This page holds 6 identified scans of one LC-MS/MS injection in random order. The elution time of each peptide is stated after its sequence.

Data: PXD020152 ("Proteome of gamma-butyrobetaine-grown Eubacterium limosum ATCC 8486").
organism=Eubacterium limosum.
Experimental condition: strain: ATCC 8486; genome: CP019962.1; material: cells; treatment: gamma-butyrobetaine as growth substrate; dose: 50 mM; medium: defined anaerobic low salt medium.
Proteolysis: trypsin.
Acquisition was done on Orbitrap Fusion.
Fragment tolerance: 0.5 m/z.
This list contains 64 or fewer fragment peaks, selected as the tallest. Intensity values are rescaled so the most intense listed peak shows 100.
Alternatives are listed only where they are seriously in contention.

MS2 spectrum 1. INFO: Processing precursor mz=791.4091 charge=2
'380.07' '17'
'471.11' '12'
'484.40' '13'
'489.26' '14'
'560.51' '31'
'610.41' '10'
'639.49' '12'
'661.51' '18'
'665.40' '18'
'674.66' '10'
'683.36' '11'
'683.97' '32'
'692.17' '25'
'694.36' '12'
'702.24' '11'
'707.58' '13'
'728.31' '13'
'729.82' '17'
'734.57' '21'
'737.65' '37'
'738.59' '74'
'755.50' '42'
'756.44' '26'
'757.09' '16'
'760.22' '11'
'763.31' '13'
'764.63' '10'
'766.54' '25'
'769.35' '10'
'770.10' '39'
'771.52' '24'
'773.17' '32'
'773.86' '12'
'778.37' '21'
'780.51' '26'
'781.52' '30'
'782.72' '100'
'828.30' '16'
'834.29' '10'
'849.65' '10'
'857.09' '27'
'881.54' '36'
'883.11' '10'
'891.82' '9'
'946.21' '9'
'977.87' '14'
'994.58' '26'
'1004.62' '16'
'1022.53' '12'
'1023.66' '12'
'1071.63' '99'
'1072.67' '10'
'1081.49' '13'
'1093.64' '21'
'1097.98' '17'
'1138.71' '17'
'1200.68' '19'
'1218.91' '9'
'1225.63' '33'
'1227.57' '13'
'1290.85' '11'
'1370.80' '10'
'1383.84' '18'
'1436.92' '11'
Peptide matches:
#1 VVGTSGSLTGYAGGIDK | 0.99
Assigned peaks:
'380.07' '17' (?)
'471.11' '12' (?)
'484.40' '13' (?)
'489.26' '14' (y5)
'560.51' '31' (y6)
'610.41' '10' (?)
'639.49' '12' (?)
'661.51' '18' (?)
'665.40' '18' (?)
'674.66' '10' (?)
'683.36' '11' (b8-H2O or y15-H2O^2)
'683.97' '32' (?)
'692.17' '25' (?)
'694.36' '12' (?)
'702.24' '11' (?)
'707.58' '13' (?)
'728.31' '13' (?)
'729.82' '17' (?)
'734.57' '21' (?)
'737.65' '37' (?)
'738.59' '74' (?)
'755.50' '42' (?)
'756.44' '26' (?)
'757.09' '16' (?)
'760.22' '11' (?)
'763.31' '13' (?)
'764.63' '10' (?)
'766.54' '25' (?)
'769.35' '10' (?)
'770.10' '39' (?)
'771.52' '24' (?)
'773.17' '32' (?)
'773.86' '12' (?)
'778.37' '21' (?)
'780.51' '26' (y8)
'781.52' '30' (?)
'782.72' '100' (prec-H2O^2)
'828.30' '16' (?)
'834.29' '10' (?)
'849.65' '10' (?)
'857.09' '27' (?)
'881.54' '36' (y9)
'883.11' '10' (?)
'891.82' '9' (?)
'946.21' '9' (?)
'977.87' '14' (?)
'994.58' '26' (y10)
'1004.62' '16' (b11-H2O)
'1022.53' '12' (b11)
'1023.66' '12' (?)
'1071.63' '99' (?)
'1072.67' '10' (?)
'1081.49' '13' (y11)
'1093.64' '21' (b12)
'1097.98' '17' (?)
'1138.71' '17' (y12)
'1200.68' '19' (?)
'1218.91' '9' (?)
'1225.63' '33' (y13)
'1227.57' '13' (?)
'1290.85' '11' (?)
'1370.80' '10' (?)
'1383.84' '18' (y15)
'1436.92' '11' (?)
Recorded at 26.9 min

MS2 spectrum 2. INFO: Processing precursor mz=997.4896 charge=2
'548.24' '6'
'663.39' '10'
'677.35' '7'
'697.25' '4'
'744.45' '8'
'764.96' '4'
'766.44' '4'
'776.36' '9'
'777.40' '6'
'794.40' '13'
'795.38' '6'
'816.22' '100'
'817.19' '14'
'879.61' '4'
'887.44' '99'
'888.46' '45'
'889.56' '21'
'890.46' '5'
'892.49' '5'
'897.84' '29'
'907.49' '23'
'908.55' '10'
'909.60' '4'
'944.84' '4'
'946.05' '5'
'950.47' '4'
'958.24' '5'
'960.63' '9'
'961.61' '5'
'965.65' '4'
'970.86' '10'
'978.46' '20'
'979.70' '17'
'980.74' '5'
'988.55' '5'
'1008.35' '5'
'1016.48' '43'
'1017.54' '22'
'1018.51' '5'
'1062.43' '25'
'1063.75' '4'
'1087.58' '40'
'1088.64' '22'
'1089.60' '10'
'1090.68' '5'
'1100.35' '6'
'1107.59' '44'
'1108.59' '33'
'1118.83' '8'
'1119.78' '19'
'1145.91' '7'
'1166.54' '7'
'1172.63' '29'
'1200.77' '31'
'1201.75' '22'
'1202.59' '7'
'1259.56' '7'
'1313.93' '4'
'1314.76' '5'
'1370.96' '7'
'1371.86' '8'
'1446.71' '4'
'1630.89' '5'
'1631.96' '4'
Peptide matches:
#1 EAYPYGLLAEPLENC(cam)VR | 0.99
Assigned peaks:
'548.24' '6' (y4)
'663.39' '10' (b6-H2O)
'677.35' '7' (y5)
'697.25' '4' (?)
'744.45' '8' (?)
'764.96' '4' (?)
'766.44' '4' (a7)
'776.36' '9' (b7-H2O)
'777.40' '6' (?)
'794.40' '13' (b7)
'795.38' '6' (b7+i)
'816.22' '100' (y14^2)
'817.19' '14' (?)
'879.61' '4' (?)
'887.44' '99' (y7)
'888.46' '45' (y7+i)
'889.56' '21' (?)
'890.46' '5' (?)
'892.49' '5' (?)
'897.84' '29' (y15^2)
'907.49' '23' (b8)
'908.55' '10' (b8+i)
'909.60' '4' (?)
'944.84' '4' (?)
'946.05' '5' (?)
'950.47' '4' (?)
'958.24' '5' (?)
'960.63' '9' (b9-H2O)
'961.61' '5' (b9-H2O+i)
'965.65' '4' (?)
'970.86' '10' (?)
'978.46' '20' (b9)
'979.70' '17' (?)
'980.74' '5' (?)
'988.55' '5' (prec-H2O^2)
'1008.35' '5' (?)
'1016.48' '43' (y8)
'1017.54' '22' (y8+i)
'1018.51' '5' (?)
'1062.43' '25' (?)
'1063.75' '4' (?)
'1087.58' '40' (y9)
'1088.64' '22' (y9+i)
'1089.60' '10' (?)
'1090.68' '5' (?)
'1100.35' '6' (?)
'1107.59' '44' (b10)
'1108.59' '33' (b10+i)
'1118.83' '8' (?)
'1119.78' '19' (?)
'1145.91' '7' (?)
'1166.54' '7' (?)
'1172.63' '29' (?)
'1200.77' '31' (y10)
'1201.75' '22' (y10+i)
'1202.59' '7' (?)
'1259.56' '7' (?)
'1313.93' '4' (?)
'1314.76' '5' (?)
'1370.96' '7' (?)
'1371.86' '8' (?)
'1446.71' '4' (b13)
'1630.89' '5' (y14)
'1631.96' '4' (y14+i)
Recorded at 34.3 min

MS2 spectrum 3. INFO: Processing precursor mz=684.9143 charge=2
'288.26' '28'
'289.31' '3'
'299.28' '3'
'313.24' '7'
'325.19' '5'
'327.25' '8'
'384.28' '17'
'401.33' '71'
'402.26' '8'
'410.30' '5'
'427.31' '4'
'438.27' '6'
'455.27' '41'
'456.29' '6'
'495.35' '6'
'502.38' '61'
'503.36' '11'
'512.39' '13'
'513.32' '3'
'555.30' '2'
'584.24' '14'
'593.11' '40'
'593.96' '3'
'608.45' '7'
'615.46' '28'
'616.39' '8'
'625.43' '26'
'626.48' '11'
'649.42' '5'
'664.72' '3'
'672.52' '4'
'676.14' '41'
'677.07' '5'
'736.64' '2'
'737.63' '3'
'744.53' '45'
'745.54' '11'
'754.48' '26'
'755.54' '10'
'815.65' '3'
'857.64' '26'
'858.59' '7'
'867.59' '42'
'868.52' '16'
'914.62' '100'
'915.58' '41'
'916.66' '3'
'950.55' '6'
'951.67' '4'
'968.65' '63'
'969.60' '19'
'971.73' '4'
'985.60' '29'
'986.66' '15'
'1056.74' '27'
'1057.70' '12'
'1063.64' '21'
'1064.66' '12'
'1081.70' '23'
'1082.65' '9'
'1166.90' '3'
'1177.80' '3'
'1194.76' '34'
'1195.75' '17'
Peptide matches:
#1 ALQAAGLEITLIR | 0.99
Assigned peaks:
'288.26' '28' (y2)
'289.31' '3' (?)
'299.28' '3' (?)
'313.24' '7' (b3)
'325.19' '5' (?)
'327.25' '8' (?)
'384.28' '17' (b4)
'401.33' '71' (y3)
'402.26' '8' (y3+i)
'410.30' '5' (?)
'427.31' '4' (a5)
'438.27' '6' (b5-NH3)
'455.27' '41' (b5)
'456.29' '6' (b5+i)
'495.35' '6' (b6-NH3)
'502.38' '61' (y4)
'503.36' '11' (y4+i)
'512.39' '13' (b6)
'513.32' '3' (b6+i)
'555.30' '2' (?)
'584.24' '14' (?)
'593.11' '40' (y11^2)
'593.96' '3' (?)
'608.45' '7' (b7-NH3)
'615.46' '28' (y5)
'616.39' '8' (y5+i)
'625.43' '26' (b7)
'626.48' '11' (b7+i)
'649.42' '5' (y12^2)
'664.72' '3' (?)
'672.52' '4' (?)
'676.14' '41' (prec-H2O^2)
'677.07' '5' (?)
'736.64' '2' (?)
'737.63' '3' (?)
'744.53' '45' (y6)
'745.54' '11' (y6+i)
'754.48' '26' (b8)
'755.54' '10' (b8+i)
'815.65' '3' (?)
'857.64' '26' (y7)
'858.59' '7' (y7+i)
'867.59' '42' (b9)
'868.52' '16' (b9+i)
'914.62' '100' (y8)
'915.58' '41' (y8+i)
'916.66' '3' (?)
'950.55' '6' (b10-H2O)
'951.67' '4' (?)
'968.65' '63' (b10)
'969.60' '19' (b10+i)
'971.73' '4' (?)
'985.60' '29' (y9)
'986.66' '15' (y9+i)
'1056.74' '27' (y10)
'1057.70' '12' (y10+i)
'1063.64' '21' (b11-H2O)
'1064.66' '12' (?)
'1081.70' '23' (b11)
'1082.65' '9' (b11+i)
'1166.90' '3' (?)
'1177.80' '3' (b12-NH3)
'1194.76' '34' (b12)
'1195.75' '17' (b12+i)
Recorded at 33.4 min

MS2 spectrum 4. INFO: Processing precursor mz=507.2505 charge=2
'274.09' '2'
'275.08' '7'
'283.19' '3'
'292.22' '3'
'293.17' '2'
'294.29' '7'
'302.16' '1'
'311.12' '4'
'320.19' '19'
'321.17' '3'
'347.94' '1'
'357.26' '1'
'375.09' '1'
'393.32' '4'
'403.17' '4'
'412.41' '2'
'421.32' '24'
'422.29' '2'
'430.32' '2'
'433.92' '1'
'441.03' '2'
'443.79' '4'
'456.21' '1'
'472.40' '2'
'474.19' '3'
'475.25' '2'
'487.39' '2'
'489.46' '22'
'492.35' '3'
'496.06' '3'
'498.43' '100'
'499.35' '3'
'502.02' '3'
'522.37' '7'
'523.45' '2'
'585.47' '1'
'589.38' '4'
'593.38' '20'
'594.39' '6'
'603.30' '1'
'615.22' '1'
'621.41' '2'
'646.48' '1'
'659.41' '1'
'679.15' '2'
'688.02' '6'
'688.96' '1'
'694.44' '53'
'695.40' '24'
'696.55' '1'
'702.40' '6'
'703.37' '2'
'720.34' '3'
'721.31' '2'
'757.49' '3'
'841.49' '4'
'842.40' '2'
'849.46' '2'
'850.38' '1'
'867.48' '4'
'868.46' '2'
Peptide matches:
#1 DGFTAEVFK | 0.99
Assigned peaks:
'274.09' '2' (?)
'275.08' '7' (?)
'283.19' '3' (?)
'292.22' '3' (a3)
'293.17' '2' (?)
'294.29' '7' (y2)
'302.16' '1' (?)
'311.12' '4' (?)
'320.19' '19' (b3)
'321.17' '3' (?)
'347.94' '1' (?)
'357.26' '1' (?)
'375.09' '1' (?)
'393.32' '4' (y3)
'403.17' '4' (b4-H2O)
'412.41' '2' (?)
'421.32' '24' (b4 or y7^2)
'422.29' '2' (?)
'430.32' '2' (?)
'433.92' '1' (?)
'441.03' '2' (?)
'443.79' '4' (?)
'456.21' '1' (?)
'472.40' '2' (?)
'474.19' '3' (b5-H2O)
'475.25' '2' (?)
'487.39' '2' (?)
'489.46' '22' (?)
'492.35' '3' (b5)
'496.06' '3' (?)
'498.43' '100' (prec-H2O^2)
'499.35' '3' (?)
'502.02' '3' (?)
'522.37' '7' (y4)
'523.45' '2' (y4+i)
'585.47' '1' (?)
'589.38' '4' (?)
'593.38' '20' (y5)
'594.39' '6' (y5+i)
'603.30' '1' (?)
'615.22' '1' (?)
'621.41' '2' (b6)
'646.48' '1' (?)
'659.41' '1' (?)
'679.15' '2' (?)
'688.02' '6' (?)
'688.96' '1' (?)
'694.44' '53' (y6)
'695.40' '24' (y6+i)
'696.55' '1' (?)
'702.40' '6' (b7-H2O)
'703.37' '2' (b7-H2O+i)
'720.34' '3' (b7)
'721.31' '2' (b7+i)
'757.49' '3' (?)
'841.49' '4' (y7)
'842.40' '2' (y7+i)
'849.46' '2' (?)
'850.38' '1' (?)
'867.48' '4' (b8)
'868.46' '2' (b8+i)
Recorded at 29.2 min

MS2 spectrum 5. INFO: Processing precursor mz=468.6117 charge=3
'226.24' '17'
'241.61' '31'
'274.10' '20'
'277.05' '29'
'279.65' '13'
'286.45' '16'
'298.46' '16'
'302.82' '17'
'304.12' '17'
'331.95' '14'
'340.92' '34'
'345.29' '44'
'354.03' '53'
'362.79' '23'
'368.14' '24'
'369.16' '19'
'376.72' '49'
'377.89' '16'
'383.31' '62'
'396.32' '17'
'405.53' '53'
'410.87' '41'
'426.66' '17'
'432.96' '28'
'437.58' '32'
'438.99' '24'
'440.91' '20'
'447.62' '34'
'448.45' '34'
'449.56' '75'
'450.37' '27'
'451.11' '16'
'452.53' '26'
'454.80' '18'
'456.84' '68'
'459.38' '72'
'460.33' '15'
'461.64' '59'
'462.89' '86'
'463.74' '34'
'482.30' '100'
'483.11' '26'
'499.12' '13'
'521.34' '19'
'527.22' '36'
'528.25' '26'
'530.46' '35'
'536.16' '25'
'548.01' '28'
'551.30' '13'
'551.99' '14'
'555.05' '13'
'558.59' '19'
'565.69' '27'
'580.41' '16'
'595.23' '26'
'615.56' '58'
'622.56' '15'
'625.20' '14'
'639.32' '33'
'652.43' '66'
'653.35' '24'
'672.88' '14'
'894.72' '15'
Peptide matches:
#1 RKPQELGIHAVR | 0.99
Assigned peaks:
'226.24' '17' (?)
'241.61' '31' (?)
'274.10' '20' (y2)
'277.05' '29' (?)
'279.65' '13' (?)
'286.45' '16' (?)
'298.46' '16' (?)
'302.82' '17' (?)
'304.12' '17' (?)
'331.95' '14' (?)
'340.92' '34' (?)
'345.29' '44' (y3)
'354.03' '53' (?)
'362.79' '23' (?)
'368.14' '24' (?)
'369.16' '19' (?)
'376.72' '49' (b6^2)
'377.89' '16' (?)
'383.31' '62' (y7^2)
'396.32' '17' (?)
'405.53' '53' (b7^2)
'410.87' '41' (?)
'426.66' '17' (?)
'432.96' '28' (?)
'437.58' '32' (?)
'438.99' '24' (?)
'440.91' '20' (?)
'447.62' '34' (y8^2)
'448.45' '34' (?)
'449.56' '75' (?)
'450.37' '27' (?)
'451.11' '16' (?)
'452.53' '26' (?)
'454.80' '18' (?)
'456.84' '68' (?)
'459.38' '72' (?)
'460.33' '15' (?)
'461.64' '59' (b8^2)
'462.89' '86' (prec-H2O^3)
'463.74' '34' (?)
'482.30' '100' (y4)
'483.11' '26' (y4+i)
'499.12' '13' (?)
'521.34' '19' (?)
'527.22' '36' (?)
'528.25' '26' (?)
'530.46' '35' (b9^2)
'536.16' '25' (?)
'548.01' '28' (?)
'551.30' '13' (?)
'551.99' '14' (?)
'555.05' '13' (?)
'558.59' '19' (?)
'565.69' '27' (?)
'580.41' '16' (?)
'595.23' '26' (y5)
'615.56' '58' (b11^2)
'622.56' '15' (?)
'625.20' '14' (?)
'639.32' '33' (b5)
'652.43' '66' (y6)
'653.35' '24' (y6+i)
'672.88' '14' (?)
'894.72' '15' (?)
Recorded at 21.0 min

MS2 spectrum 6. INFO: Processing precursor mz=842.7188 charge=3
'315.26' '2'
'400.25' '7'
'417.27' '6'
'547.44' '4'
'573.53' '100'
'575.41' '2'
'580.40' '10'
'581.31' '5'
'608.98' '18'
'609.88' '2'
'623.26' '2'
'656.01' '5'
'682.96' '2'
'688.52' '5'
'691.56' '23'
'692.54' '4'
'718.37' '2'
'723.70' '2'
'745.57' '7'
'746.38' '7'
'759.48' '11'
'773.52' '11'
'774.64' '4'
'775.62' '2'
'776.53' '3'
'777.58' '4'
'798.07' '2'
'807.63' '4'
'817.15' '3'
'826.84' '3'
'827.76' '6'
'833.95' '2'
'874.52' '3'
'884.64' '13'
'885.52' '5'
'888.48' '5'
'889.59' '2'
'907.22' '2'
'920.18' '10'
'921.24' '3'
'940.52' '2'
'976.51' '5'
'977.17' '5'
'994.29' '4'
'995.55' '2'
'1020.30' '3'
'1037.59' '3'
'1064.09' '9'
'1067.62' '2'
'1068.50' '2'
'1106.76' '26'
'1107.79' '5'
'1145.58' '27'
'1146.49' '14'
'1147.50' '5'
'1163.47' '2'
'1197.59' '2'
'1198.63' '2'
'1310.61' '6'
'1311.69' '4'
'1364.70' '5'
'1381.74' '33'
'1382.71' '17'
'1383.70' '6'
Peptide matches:
#1 SNIPYLADYC(cam)LAPC(cam)DPEFPQR | 0.99
Assigned peaks:
'315.26' '2' (b3)
'400.25' '7' (y3)
'417.27' '6' (?)
'547.44' '4' (y4)
'573.53' '100' (y9^2)
'575.41' '2' (b5)
'580.40' '10' (?)
'581.31' '5' (?)
'608.98' '18' (y10^2)
'609.88' '2' (?)
'623.26' '2' (?)
'656.01' '5' (b11^2)
'682.96' '2' (?)
'688.52' '5' (b6)
'691.56' '23' (b12^2)
'692.54' '4' (?)
'718.37' '2' (?)
'723.70' '2' (?)
'745.57' '7' (y12^2)
'746.38' '7' (?)
'759.48' '11' (b7)
'773.52' '11' (y6)
'774.64' '4' (y6+i)
'775.62' '2' (?)
'776.53' '3' (?)
'777.58' '4' (?)
'798.07' '2' (?)
'807.63' '4' (?)
'817.15' '3' (?)
'826.84' '3' (y13^2)
'827.76' '6' (?)
'833.95' '2' (?)
'874.52' '3' (b8)
'884.64' '13' (y14^2)
'885.52' '5' (?)
'888.48' '5' (y7)
'889.59' '2' (y7+i)
'907.22' '2' (?)
'920.18' '10' (y15^2)
'921.24' '3' (?)
'940.52' '2' (?)
'976.51' '5' (y16^2)
'977.17' '5' (?)
'994.29' '4' (?)
'995.55' '2' (?)
'1020.30' '3' (?)
'1037.59' '3' (b9)
'1064.09' '9' (b18^2)
'1067.62' '2' (?)
'1068.50' '2' (?)
'1106.76' '26' (y18^2)
'1107.79' '5' (?)
'1145.58' '27' (y9)
'1146.49' '14' (y9+i)
'1147.50' '5' (?)
'1163.47' '2' (?)
'1197.59' '2' (b10)
'1198.63' '2' (?)
'1310.61' '6' (b11)
'1311.69' '4' (?)
'1364.70' '5' (b12-NH3)
'1381.74' '33' (b12)
'1382.71' '17' (b12+i)
'1383.70' '6' (?)
Recorded at 34.6 min